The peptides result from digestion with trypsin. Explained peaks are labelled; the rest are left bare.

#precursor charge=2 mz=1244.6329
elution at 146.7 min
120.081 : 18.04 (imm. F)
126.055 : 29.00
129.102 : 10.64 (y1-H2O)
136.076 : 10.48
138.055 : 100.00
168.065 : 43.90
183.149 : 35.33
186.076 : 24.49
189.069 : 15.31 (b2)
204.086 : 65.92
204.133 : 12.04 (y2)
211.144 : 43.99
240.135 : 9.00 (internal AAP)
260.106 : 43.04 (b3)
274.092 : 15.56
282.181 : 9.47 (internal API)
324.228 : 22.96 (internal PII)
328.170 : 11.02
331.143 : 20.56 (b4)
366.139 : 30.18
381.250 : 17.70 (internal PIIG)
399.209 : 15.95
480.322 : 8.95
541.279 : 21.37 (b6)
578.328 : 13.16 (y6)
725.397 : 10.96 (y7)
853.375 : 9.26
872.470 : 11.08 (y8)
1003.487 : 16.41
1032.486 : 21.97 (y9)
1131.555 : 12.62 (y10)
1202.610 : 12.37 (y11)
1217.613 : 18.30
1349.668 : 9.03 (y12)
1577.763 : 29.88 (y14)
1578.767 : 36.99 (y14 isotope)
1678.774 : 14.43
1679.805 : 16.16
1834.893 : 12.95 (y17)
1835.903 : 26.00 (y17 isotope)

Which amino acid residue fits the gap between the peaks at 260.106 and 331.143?
The gap amounts to 71.037; the matching residue is alanine (A) at residue mass 71.037.

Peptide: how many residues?
The peptide has 24 residues.

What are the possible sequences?
- GMAAPIIGVTPMFAVC[Carbamidomethyl]FFGFGLGK (high)

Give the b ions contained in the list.
b2, b3, b4 and b6.

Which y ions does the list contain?
y2, y6, y7, y8, y9, y10, y11, y12, y14 and y17.

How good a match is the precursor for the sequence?
The error is -0.2 ppm relative to the theoretical m/z of 1244.6331.